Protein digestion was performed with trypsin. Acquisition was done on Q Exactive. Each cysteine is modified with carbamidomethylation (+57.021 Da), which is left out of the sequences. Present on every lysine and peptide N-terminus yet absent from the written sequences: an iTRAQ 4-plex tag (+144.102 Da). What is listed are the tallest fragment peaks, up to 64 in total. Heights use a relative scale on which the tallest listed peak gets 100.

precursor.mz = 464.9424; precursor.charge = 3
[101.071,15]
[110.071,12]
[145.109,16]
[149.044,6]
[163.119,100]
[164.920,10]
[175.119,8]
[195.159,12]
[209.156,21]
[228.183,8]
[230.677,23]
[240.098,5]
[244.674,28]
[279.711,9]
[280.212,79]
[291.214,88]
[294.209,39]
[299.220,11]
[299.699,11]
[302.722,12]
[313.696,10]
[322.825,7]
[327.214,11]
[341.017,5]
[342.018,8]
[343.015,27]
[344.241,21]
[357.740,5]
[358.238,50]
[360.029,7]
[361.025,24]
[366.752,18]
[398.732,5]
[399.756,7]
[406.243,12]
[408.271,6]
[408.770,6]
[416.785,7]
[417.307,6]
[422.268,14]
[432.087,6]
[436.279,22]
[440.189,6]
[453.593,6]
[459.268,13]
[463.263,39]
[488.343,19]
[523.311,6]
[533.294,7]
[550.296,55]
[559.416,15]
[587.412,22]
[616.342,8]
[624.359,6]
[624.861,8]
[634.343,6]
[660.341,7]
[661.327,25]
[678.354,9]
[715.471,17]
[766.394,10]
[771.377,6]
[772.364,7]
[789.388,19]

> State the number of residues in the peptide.
It contains 9 residues.

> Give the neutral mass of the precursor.
Take the m/z, subtract 1.00728, multiply what remains by 3, and you get 1391.805 Da.

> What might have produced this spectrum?
1. KAVQQSGDK, confident

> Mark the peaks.
y1 291.214; y4 550.296; b4^2+ 358.238; y3 463.263; b3^2+ 294.209; b2^2+ 244.674; y5-NH3 661.327; b3 587.412; b1^2+ 209.156; y6-NH3 789.388; b2 488.343; b4 715.471; whole tag 145.109; imm(Q) 101.071; a3 559.416; b5^2+ 422.268; parent-NH3^3+ 459.268; y2 406.243; y5 678.354; y5-H2O 660.341; b1 417.307

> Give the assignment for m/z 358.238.
m/z 358.238 represents b4^2+, namely the first 4 residues (KAVQ), charge 2+.